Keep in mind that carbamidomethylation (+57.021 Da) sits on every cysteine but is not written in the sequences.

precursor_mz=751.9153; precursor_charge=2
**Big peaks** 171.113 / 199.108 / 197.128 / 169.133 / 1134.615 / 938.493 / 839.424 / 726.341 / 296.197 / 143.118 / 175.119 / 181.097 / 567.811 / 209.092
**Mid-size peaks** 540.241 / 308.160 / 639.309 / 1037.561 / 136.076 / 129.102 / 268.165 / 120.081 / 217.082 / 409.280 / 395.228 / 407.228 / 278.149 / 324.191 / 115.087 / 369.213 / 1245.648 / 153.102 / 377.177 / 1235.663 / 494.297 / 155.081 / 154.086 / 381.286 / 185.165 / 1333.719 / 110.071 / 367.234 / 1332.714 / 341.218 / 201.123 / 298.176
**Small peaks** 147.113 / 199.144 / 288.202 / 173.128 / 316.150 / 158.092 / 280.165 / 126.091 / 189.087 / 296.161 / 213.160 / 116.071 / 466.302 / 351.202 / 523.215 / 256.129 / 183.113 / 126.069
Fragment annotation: 175.119 = y1 +R | 377.177 = y3 +SD | 540.241 = y4 +Y | 639.309 = y5 +V | 726.341 = y6 +S | 839.424 = y7 +I | 938.493 = y8 +V | 1037.561 = y9 +V | 1134.615 = y10 +P | 567.811 = y10++ | 1235.663 = y11 +T | 1332.714 = y12 +P | 171.113 = b2 +GL | 268.165 = b3 +P | 369.213 = b4 +T | 158.092 = y1-NH3 | 523.215 = y4-NH3 | 153.102 = b2-H2O | 351.202 = b4-H2O | 143.118 = a2 | 341.218 = a4 | 169.133 = internal PV-CO | 173.128 = internal IS-CO | 181.097 = internal PT-H2O | 183.113 = internal IS-H2O | 185.165 = internal VI-CO | 197.128 = internal PV | 199.108 = internal PT | 199.144 = internal VV | 201.123 = internal IS | 213.160 = internal VI | 278.149 = internal PTP-H2O | 280.165 = internal TPV-H2O | 296.161 = internal PTP | 296.197 = internal PVV | 298.176 = internal TPV | 395.228 = internal PTPV | 409.280 = internal PVVI | 494.297 = internal PTPVV | 136.076 = imm Y | 1333.719 = y12 M+1
Likeliest peptide: GLPTPVVISVYSDR 99%
Modified residues: none
Chemical formula: C68H111N17O21
Calculated monoisotopic mass: 1501.8140 Da
Bond coverage: 11 of 13
Protein match: Large ribosomal subunit protein uL11 (rplK, B6ENR7)
Position in protein: 52-65
Protein's organism: Aliivibrio salmonicida
Precursor neutral mass: 1501.816 Da

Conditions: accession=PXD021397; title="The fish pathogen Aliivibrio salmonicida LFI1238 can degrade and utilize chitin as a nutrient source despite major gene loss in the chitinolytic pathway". The origin of the sample is Aliivibrio salmonicida LFI1238. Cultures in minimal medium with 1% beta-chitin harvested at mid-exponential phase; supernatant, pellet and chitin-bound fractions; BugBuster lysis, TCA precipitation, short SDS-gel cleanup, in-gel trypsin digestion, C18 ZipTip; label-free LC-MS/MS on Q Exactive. Conditions of this sample: strain: LFI1238; medium: minimal medium with 1% beta-chitin as sole carbon source; time: mid-exponential phase. The peptides result from digestion with trypsin. The fragmentation method was HCD, and the measurements were made on Q Exactive.